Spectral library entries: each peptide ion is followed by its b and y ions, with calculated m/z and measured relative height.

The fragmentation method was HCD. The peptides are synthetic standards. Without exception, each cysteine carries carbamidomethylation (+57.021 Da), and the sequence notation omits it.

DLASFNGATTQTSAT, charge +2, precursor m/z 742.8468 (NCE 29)
120.066[23%] <y1+>,
191.103[19%] <y2+>,
229.118[100%] <b2+>,
278.135[3%] <y3+>,
300.155[44%] <b3+>,
379.182[4%] <y4+>,
387.187[20%] <b4+>,
507.241[4%] <y5+>,
648.299[5%] <b6+>,
776.357[7%] <b8+>,
877.405[6%] <b9+>

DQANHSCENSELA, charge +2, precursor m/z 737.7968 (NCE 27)
203.139[100%] <y2+>,
244.093[31%] <b2+>,
315.130[4%] <b3+>,
332.182[5%] <y3+>,
419.214[4%] <y4+>,
471.672[10%] <b8++>,
528.694[50%] <b9++>,
566.232[10%] <b5+>,
572.210[99%] <b10++>,
636.731[86%] <b11++>,
653.264[11%] <b6+>,
693.273[22%] <b12++>,
813.294[21%] <b7+>,
942.337[34%] <b8+>,
1056.380[44%] <b9+>,
1143.412[22%] <b10+>,
1160.464[1%] <y10+>,
1231.501[3%] <y11+>,
1272.455[89%] <b11+>

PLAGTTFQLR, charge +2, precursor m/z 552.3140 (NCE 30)
175.119[20%] <y1+>,
211.144[76%] <b2+>,
282.181[23%] <b3+>,
288.203[6%] <y2+>,
339.203[5%] <b4+>,
503.788[9%] <y9++>,
563.330[7%] <y4+>,
664.378[13%] <y5+>,
765.425[9%] <y6+>,
822.447[36%] <y7+>,
893.484[100%] <y8+>,
1006.568[25%] <y9+>

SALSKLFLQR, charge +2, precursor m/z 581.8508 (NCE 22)
159.076[14%] <b2+>,
175.119[21%] <y1+>,
272.160[24%] <b3+>,
303.178[17%] <y2+>,
359.193[34%] <b4+>,
402.758[11%] <y6++>,
416.262[18%] <y3+>,
446.274[52%] <y7++>,
487.287[27%] <b5+>,
502.816[100%] <y8++>,
538.335[7%] <y9++>,
563.330[68%] <y4+>,
600.372[41%] <b6+>,
676.414[95%] <y5+>,
747.440[16%] <b7+>,
804.509[37%] <y6+>,
860.524[10%] <b8+>,
891.541[58%] <y7+>,
988.583[12%] <b9+>,
1004.625[9%] <y8+>